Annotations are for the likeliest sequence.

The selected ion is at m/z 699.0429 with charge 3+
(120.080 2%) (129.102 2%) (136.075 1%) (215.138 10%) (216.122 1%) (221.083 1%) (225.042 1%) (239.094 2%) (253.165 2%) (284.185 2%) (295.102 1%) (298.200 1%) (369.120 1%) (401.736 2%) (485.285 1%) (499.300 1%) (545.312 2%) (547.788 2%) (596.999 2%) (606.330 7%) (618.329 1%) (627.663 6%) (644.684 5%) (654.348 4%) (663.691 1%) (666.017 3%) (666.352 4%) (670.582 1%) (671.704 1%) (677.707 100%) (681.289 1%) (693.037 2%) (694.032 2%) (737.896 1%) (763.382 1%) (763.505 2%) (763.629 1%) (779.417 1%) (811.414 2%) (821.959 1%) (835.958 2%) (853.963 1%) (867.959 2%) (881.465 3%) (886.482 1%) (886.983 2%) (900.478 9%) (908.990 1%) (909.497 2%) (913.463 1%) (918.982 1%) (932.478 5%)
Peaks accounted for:
215.138 y2
913.463 y15²⁺
401.736 b6²⁺
547.788 b8²⁺
881.465 y15-CH4SO²⁺
253.165 b2-NH3
737.896 b12-NH3²⁺
811.414 b13-NH3²⁺
867.959 b14-NH3²⁺
932.478 b15-NH3²⁺
677.707 p-CH4SO³⁺
693.037 p-H2O³⁺
136.075 imm(Y)
Peptide matches:
1. LRYNVRYELARGM[Oxidation]LEPV, probable, 90%
Formula: C93H151N27O26S; Calculated mass: 2094.1044 Da; Intensity explained: 61%; Cleavages seen: 4 of 16; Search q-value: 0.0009; Source protein: Basement membrane-specific heparan sulfate proteoglycan core protein (HSPG2, P98160); Precursor neutral mass: 2094.107 Da

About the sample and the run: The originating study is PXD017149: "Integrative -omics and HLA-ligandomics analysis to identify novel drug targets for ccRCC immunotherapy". Derived from Homo sapiens. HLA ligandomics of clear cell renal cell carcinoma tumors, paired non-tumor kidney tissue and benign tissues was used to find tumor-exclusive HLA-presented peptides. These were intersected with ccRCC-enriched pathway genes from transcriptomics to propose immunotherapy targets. The sample: material: tumor tissue; clinical group: clear cell renal cell carcinoma; extract: HLA class II peptides (Tü39 and L243 immunoprecipitation). The spectra come from peptides that were not subjected to protease digestion. Mass spectrometer LTQ Orbitrap, fragmentation HCD.